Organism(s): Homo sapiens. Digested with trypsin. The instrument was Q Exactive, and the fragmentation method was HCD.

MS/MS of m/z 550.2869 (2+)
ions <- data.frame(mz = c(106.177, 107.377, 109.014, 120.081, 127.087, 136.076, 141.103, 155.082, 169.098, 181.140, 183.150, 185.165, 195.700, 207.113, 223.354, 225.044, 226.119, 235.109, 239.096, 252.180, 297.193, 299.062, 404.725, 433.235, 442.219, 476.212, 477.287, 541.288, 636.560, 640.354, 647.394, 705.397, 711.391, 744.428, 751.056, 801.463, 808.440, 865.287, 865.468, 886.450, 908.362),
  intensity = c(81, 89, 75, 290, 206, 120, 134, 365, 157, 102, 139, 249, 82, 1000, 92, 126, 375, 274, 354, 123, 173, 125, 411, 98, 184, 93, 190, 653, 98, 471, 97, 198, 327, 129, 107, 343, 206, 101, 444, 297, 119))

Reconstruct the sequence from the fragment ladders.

The 2+ precursor ion, m/z 550.2869, has neutral mass 1098.559 Da.

Take water plus a proton (19.018) as the start and read the y series from the C-terminus:
y1 181.140: +162.122 = R(+6.02)
y3 442.219: +261.079 = a gap, perhaps M(+15.99) + N
y4 541.288: +99.069 = V
y5 640.354: +99.066 = V
y6 711.391: +71.037 = A
y7 808.440: +97.049 = P
y8 865.468: +57.028 = G
The gap from the last y ion to the whole peptide (MH+) is 234.10, which corresponds to a gap, perhaps A + Y, or F + S, or H + P

Partial sequence: {234.10}GPAVV{261.079}R[+6.0201].

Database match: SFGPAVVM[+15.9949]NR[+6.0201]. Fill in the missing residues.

Gap 234.10 -> SF (234.100)
Gap 261.079 -> M[+15.9949]N (261.078)
Calculated mass 1098.559 Da; observed 1098.559 Da.

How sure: almost certain, 99%
Peak annotations: [(181.14, "y1"), (442.22, "y3"), (541.29, "y4"), (640.35, "y5"), (711.39, "y6"), (808.44, "y7"), (404.73, "y7²⁺"), (865.47, "y8"), (433.24, "y8²⁺"), (235.11, "b2"), (477.29, "y4-CH4SO"), (647.39, "y6-CH4SO"), (801.46, "y8-CH4SO"), (207.11, "a2"), (127.09, "internal GP-CO"), (141.10, "internal PA-CO"), (155.08, "internal GP"), (169.10, "internal PA"), (226.12, "internal GPA"), (120.08, "Imm-F")]